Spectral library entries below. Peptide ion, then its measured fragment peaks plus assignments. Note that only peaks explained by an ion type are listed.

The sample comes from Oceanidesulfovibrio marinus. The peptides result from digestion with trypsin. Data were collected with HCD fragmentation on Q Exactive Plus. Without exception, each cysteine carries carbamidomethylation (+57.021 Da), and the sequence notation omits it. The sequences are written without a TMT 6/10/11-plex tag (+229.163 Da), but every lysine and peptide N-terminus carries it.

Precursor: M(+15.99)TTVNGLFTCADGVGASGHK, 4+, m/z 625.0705
(110.0712,19) Imm-H
(120.0808,72) Imm-F
(230.1698,100) cleaved tag
(376.2748,86) y1
(393.2249,29) y6(2+)
(471.2709,28) y8(2+)
(528.7845,25) y9(2+)
(564.3044,23) y10(2+)
(570.3566,21) y3
(644.3188,29) y11(2+)
(657.3875,26) y4
(678.3713,19) b4
(694.8423,23) y12(2+)
(768.3767,19) y13(2+)
(785.4457,51) y6
(849.4360,53) b6
(962.5157,22) b7
(1091.5837,47) b8-18
(1092.5836,54) b8-18+i
P(correct): 99%

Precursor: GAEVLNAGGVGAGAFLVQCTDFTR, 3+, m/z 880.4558
(120.0809,36) Imm-F
(175.1188,37) y1
(186.0872,31) internal AGG
(228.1339,28) internal VGA
(230.1699,48) cleaved tag
(257.1245,15) internal GAGA
(276.1663,21) y2
(423.2343,47) y3
(487.2710,17) b3
(538.2611,24) y4
(586.3389,53) b4
(639.3078,21) y5
(699.4230,51) b5
(799.3397,47) y6
(813.4672,48) b6
(884.5035,34) b7
(910.3737,16) y7-17
(927.3978,75) y7
(941.5208,27) b8
(998.5466,100) b9
(1026.4664,86) y8
(1097.6147,40) b10
(1139.5507,53) y9
(1286.6200,47) y10
(1414.6769,37) y12
(1542.7362,31) y14
P(correct): 99%

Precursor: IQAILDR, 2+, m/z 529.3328
(112.0870,8) Imm-R-17
(158.0921,14) y1-17
(175.1186,100) y1
(230.1697,37) cleaved tag
(273.1191,8) y2-17
(315.2588,12) a1
(343.2533,20) b1
(386.2017,5) y3-17
(471.3123,5) b2
(520.8169,5) prec-17(2+)
(542.3492,14) b3
(587.3505,4) y5
(655.4333,15) b4
(768.5190,6) b5
(883.5437,20) b6
P(correct): 99%